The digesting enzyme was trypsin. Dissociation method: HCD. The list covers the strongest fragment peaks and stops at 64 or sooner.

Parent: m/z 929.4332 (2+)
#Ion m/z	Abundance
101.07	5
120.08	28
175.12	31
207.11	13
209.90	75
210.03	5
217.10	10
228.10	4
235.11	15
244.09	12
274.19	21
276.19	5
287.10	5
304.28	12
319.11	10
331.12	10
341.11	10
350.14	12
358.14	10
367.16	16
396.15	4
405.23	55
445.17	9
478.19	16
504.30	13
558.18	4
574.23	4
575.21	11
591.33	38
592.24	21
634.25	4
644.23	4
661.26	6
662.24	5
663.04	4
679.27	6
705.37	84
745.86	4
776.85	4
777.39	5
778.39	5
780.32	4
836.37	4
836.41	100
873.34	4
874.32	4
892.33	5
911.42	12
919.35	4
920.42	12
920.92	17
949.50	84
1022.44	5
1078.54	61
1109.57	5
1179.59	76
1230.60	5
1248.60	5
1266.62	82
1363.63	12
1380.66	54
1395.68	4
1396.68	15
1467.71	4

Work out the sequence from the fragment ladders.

At charge 2+, a precursor m/z of 929.4332 gives a neutral mass of 1856.852 Da.

The y ions, taken from the C-terminus, build up from water plus a proton (19.018):
y1 175.12: +156.10 = R
y2 274.19: +99.07 = V
y3 405.23: +131.04 = M
y4 504.30: +99.07 = V
y5 591.33: +87.03 = S
y6 705.37: +114.04 = N
y7 836.41: +131.04 = M
y8 949.50: +113.09 = L/I
y9 1078.54: +129.04 = E
y10 1179.59: +101.05 = T
y11 1266.62: +87.03 = S
y12 1380.66: +114.04 = N
What remains between the final y ion and the whole peptide (MH+)? 477.20 = an open gap

b series, reading in from the N-terminus, initial value a proton (1.007):
b2 235.11: +234.10 = a gap, perhaps A + Y, or F + S, or H + P
b3 350.14: +115.03 = D
b4 478.19: +128.05 = Q
b5 592.24: +114.05 = N
b6 679.27: +87.03 = S
b7 780.32: +101.05 = T
b9 1022.44: +242.12 = a gap, perhaps E + L/I, or K + N, or N + Q

Combined: [gap 234.10]DQNSTELMNSVMVR. These steps give only the mass of each gap. L is written for L/I.

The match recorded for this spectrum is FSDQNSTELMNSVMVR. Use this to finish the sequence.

The gap of 234.10 is FS, calculated 234.100.
Total: 1856.840 Da calculated, 1856.852 Da from the precursor.

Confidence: 0.99
Labelled peaks: 101.07: immonium Q, 120.08: immonium F, 175.12: y1, 207.11: a2, 217.10: b2-H2O, 235.11: b2, 244.09: internal DQ, 274.19: y2, 331.12: internal SDQ, 350.14: b3, 358.14: internal DQN, 405.23: y3, 445.17: internal SDQN, 478.19: b4, 504.30: y4, 574.23: b5-H2O, 575.21: b5-NH3, 591.33: y5, 592.24: b5, 661.26: b6-H2O, 662.24: b6-NH3, 679.27: b6, 705.37: y6, 745.86: y13-H2O²⁺, 780.32: b7, 836.41: y7, 892.33: b8-NH3, 920.42: prec-H2O²⁺, 920.92: prec-NH3²⁺, 949.50: y8, 1022.44: b9, 1078.54: y9, 1179.59: y10, 1248.60: y11-H2O, 1266.62: y11, 1363.63: y12-NH3, 1380.66: y12